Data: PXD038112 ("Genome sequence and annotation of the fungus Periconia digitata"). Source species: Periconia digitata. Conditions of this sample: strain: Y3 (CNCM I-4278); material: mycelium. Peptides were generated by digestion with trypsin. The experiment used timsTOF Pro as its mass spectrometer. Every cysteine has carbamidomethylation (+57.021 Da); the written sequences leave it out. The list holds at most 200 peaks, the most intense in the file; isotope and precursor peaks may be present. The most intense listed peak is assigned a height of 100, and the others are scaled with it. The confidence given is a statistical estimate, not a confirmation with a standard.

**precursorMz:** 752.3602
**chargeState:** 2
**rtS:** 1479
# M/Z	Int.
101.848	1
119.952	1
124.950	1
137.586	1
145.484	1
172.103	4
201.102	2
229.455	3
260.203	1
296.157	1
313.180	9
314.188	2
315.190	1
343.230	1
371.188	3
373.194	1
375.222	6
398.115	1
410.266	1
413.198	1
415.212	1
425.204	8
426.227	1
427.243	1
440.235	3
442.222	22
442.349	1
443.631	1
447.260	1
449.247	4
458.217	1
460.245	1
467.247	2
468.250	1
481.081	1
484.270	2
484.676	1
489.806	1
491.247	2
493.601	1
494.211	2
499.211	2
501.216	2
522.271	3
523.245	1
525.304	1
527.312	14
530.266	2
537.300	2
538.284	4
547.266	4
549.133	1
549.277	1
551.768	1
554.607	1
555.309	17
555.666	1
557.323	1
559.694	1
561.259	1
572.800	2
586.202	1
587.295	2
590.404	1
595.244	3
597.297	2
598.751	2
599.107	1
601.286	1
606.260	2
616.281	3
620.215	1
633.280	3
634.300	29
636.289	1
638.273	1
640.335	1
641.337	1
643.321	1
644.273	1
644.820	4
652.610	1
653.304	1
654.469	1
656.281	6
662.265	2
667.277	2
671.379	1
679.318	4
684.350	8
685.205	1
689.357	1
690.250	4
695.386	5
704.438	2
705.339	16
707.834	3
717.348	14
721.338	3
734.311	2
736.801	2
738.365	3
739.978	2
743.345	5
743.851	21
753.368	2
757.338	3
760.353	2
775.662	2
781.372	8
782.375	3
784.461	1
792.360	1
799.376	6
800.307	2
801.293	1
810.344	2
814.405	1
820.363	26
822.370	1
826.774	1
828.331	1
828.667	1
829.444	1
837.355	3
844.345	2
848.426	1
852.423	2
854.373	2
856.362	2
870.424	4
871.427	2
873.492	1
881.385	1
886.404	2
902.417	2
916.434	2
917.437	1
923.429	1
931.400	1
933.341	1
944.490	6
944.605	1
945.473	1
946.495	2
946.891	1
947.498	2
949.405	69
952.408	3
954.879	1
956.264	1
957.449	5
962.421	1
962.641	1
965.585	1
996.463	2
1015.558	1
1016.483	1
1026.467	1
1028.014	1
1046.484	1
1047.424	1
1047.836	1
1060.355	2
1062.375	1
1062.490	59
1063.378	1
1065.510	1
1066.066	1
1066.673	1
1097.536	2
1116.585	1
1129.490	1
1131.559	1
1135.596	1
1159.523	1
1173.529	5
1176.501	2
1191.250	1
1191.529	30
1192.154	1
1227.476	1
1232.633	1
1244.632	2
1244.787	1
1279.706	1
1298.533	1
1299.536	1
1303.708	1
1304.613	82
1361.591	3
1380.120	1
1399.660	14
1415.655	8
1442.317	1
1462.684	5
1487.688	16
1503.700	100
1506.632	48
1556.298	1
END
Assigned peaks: 1503.700 [precursor] | 1304.613 [y12] | 949.405 [y9] | 1062.490 [y10] | 1191.529 [y11] | 634.300 [y6] | 820.363 [y8] | 442.222 [b4] | 743.851 [precursor-NH3²⁺] | 555.309 [b5] | 705.339 [y7] | 527.312 [a5] | 313.180 [b3] | 684.350 [b6] | 425.204 [b4-NH3] | 1415.655 [y13-NH3] | 781.372 [b7-H2O] | 799.376 [b7] | 375.222 [y3] | 957.449 [b9] | 1173.529 [y11-H2O] | 743.345 [precursor-H2O²⁺] | 547.266 [y5] | 538.284 [b5-NH3] | 870.424 [b8] | 782.375 [b7-H2O 13C] | 707.834 [y13-H2O²⁺] | 371.188 [int QLE] | 996.463 [b10-H2O] | 871.427 [b8 13C] | 484.270 [int QLEI] | 537.300 [b5-H2O] | 296.157 [b3-NH3] | 1129.490 [b11] | 931.400 [y9-H2O]
Peptide call: AQLEIEDASGDDLK [99%]
Modifications: none | Elemental formula: C62H102N16O27 | Intensity explained: 64% | Species: Periconia digitata | Neutral mass: 1502.706 Da | Cleavage: one end was not made by the enzyme